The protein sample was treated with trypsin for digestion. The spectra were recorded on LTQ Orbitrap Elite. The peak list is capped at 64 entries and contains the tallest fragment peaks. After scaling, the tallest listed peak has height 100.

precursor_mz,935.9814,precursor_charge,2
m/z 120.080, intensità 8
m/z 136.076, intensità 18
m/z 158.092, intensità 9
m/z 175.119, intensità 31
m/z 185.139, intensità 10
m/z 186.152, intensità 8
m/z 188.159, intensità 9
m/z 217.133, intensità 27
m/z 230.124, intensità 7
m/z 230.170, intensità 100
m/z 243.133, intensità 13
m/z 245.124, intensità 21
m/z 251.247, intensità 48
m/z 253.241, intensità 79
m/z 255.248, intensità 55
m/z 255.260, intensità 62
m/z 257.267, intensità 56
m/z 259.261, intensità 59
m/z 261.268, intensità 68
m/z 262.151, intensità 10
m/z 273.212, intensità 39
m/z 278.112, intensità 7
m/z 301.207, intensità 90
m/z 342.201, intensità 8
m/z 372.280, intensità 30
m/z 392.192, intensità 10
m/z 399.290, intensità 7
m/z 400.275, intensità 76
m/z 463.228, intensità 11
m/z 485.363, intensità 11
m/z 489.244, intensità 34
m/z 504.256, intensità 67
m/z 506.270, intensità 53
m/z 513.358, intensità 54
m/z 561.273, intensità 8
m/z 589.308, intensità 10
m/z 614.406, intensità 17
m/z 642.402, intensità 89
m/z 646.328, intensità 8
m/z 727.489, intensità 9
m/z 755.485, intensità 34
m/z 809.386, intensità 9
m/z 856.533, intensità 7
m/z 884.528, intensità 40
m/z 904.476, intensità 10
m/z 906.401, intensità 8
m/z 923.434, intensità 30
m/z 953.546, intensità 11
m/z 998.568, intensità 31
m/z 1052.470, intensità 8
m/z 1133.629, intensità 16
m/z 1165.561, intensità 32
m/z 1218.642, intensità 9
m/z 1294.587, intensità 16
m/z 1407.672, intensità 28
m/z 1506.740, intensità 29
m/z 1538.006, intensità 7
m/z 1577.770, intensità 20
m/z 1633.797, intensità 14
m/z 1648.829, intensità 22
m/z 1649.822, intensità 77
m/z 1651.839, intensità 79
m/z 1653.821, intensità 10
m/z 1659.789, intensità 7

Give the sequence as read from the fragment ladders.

Precursor: m/z 935.9814; charge: 2+; neutral mass: 1869.948 Da.

Stepping through the y ions from the C-terminus, beginning from water plus a proton (19.018):
y1 175.119: +156.101 = R
y2 262.151: +87.032 = S
y4 506.270: +244.119 = a gap that could be F + P, or L/I + M
From: last y ion; to: whole peptide (MH+); difference: 1364.69 = a gap, not read here

The b-ion series, read from the N-terminus, with a start of 1.007 (one proton):
b1 301.207: +300.200 = A with the terminal +229.16
b2 400.275: +99.068 = V
b3 513.358: +113.083 = L/I
b4 642.402: +129.044 = E
b5 755.485: +113.083 = L/I
b6 884.528: +129.043 = E
b7 998.568: +114.040 = N

Given the precursor mass, the b ion at 998.568 and the y ion at 506.270 break bonds that are 367.12 apart: a gap, not read here

Together the steps give (+229.16)-AVLELEN[367.12][244.119]SR, with each open stretch written as its mass. L stands for leucine or isoleucine, which have the same mass.

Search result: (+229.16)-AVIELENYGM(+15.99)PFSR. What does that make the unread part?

YGM(+15.99) weighs 367.120, for the gap of 367.12.
PF weighs 244.121, for the gap of 244.119.
Its calculated mass is 1869.950 Da, and the precursor gives 1869.948.

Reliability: very strong
Fragment matches:
175.119: y1
262.151: y2
506.270: y4
301.207: b1
400.275: b2
513.358: b3
642.402: b4
755.485: b5
884.528: b6
998.568: b7
158.092: y1-NH3
245.124: y2-NH3
392.192: y3-NH3
489.244: y4-NH3
589.308: y5-CH4SO
646.328: y6-CH4SO
809.386: y7-CH4SO
923.434: y8-CH4SO
1052.470: y9-CH4SO
1165.561: y10-CH4SO
273.212: a1
372.280: a2
485.363: a3
614.406: a4
727.489: a5
856.533: a6
342.201: VIE internal
120.080: imm F
136.076: imm Y
230.170: cleaved tag